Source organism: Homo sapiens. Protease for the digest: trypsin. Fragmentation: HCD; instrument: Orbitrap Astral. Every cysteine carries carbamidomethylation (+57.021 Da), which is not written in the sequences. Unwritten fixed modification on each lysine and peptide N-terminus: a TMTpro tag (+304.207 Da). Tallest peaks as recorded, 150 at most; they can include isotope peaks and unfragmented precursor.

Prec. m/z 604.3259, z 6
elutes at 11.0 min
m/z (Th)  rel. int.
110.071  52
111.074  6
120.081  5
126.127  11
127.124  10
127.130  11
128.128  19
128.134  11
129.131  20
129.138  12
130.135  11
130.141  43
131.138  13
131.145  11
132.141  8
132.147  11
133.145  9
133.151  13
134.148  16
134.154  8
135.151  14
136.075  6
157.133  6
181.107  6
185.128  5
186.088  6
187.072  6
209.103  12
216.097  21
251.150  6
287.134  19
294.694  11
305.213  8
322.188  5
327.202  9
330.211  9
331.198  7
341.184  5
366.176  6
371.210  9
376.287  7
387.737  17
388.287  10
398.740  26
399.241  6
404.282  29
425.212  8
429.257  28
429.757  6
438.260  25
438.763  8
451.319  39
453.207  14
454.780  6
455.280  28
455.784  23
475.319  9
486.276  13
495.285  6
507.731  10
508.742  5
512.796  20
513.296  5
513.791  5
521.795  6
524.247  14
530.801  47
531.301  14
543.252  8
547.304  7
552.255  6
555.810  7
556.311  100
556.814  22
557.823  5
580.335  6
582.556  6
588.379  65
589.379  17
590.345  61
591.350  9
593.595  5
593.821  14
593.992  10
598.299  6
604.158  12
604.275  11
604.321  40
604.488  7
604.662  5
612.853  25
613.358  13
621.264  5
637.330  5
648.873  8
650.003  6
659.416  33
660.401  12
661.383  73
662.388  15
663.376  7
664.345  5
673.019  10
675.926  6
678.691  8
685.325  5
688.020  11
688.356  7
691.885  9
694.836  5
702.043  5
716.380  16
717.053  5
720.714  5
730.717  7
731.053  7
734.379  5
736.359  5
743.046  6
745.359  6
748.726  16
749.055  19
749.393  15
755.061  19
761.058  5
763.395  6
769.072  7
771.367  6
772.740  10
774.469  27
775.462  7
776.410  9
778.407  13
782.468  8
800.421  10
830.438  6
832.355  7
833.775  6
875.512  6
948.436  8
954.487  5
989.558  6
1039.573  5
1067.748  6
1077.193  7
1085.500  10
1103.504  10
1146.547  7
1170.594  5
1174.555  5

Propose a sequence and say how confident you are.
VADALTNAVAHVDDM(ox)PNALSALSDLHAHK, probability 90%

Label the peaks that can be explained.
- 110.071: imm H
- 111.074: imm H iso1
- 126.127: tag reporter
- 127.124: tag reporter
- 127.130: tag reporter
- 128.128: tag reporter
- 128.134: tag reporter
- 129.131: tag reporter
- 129.138: tag reporter
- 130.135: tag reporter
- 130.141: tag reporter
- 131.138: tag reporter
- 131.145: tag reporter
- 132.141: tag reporter
- 132.147: tag reporter
- 133.145: tag reporter
- 133.151: tag reporter
- 134.148: tag reporter
- 134.154: tag reporter
- 135.151: tag reporter
- 157.133: int. AL-CO
- 181.107: int. AH-CO
- 185.128: int. AL
- 186.088: int. NA
- 187.072: int. AD
- 209.103: int. AH
- 216.097: int. TN
- 251.150: int. LH
- 287.134: int. TNA
- 294.694: y2 2+
- 305.213: tag ion
- 322.188: int. LHA
- 330.211: y3 2+
- 366.176: int. DLH
- 371.210: y7 3+
- 376.287: a1
- 398.740: y4 2+
- 399.241: y4 2+ iso1
- 404.282: b1
- 451.319: y1
- 453.207: int. SDLH
- 455.280: y5 2+
- 455.784: y5 2+ iso1
- 475.319: b2
- 512.796: y6 2+
- 513.296: y6 2+ iso1
- 547.304: y7-H2O 2+
- 556.311: y7 2+
- 556.814: y7 2+ iso1
- 588.379: y2
- 589.379: y2 iso1
- 590.345: b3
- 591.350: b3 iso1
- 604.321: parent 6+
- 604.488: parent 6+ iso1
- 612.853: y8 2+
- 613.358: y8 2+ iso1
- 659.416: y3
- 661.383: b4
- 662.388: b4 iso1
- 691.885: y10 2+
- 774.469: b5
- 875.512: b6
- 989.558: b7

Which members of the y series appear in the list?
y1, y2, y3, y4, y5, y6, y7, y8 and y10.

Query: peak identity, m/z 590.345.
The signal at m/z 590.345 corresponds to b3, namely the first 3 residues (VAD), charge 1+.

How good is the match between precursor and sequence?
Expected m/z 604.3225; deviation +5.6 ppm.

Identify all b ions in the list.
b1, b2, b3, b4, b5, b6 and b7.